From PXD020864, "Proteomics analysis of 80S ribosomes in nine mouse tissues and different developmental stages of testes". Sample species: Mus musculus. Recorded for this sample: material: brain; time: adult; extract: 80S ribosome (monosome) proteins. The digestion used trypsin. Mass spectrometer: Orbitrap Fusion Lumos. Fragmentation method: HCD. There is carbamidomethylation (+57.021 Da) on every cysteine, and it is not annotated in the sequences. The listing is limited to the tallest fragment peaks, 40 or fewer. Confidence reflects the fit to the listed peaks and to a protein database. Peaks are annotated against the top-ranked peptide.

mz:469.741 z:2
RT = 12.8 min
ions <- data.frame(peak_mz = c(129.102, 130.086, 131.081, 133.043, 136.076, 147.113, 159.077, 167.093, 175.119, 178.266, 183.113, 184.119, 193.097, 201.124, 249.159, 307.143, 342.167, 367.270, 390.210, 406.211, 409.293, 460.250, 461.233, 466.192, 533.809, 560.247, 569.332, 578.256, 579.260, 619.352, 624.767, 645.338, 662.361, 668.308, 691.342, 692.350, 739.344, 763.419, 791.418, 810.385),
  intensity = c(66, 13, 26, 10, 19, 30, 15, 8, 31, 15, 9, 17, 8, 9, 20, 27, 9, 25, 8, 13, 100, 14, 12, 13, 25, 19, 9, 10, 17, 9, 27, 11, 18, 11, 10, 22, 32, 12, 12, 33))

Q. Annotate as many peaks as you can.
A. y(1) (147.113), y(2) (307.143), y(3) (406.211), y(5) (668.308), y(6) (739.344), y(7) (810.385), y(1)-H2O (129.102), y(1)-NH3 (130.086), b(2)-NH3 (183.113), precursor-NH3²⁺ (461.233), C(cam) immonium (133.043)

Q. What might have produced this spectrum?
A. KAAFDVCK
ID confidence: secure, 99%

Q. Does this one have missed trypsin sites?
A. n = 1; after K1.

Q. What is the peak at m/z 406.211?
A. The peak at m/z 406.211 comes from y(3), that is, the last 3 residues (VCK), charge 1+.

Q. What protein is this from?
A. Neuronal pentraxin receptor (Nptxr, Q99J85), residues 481 to 488; it is shared, with other genes numbering 1.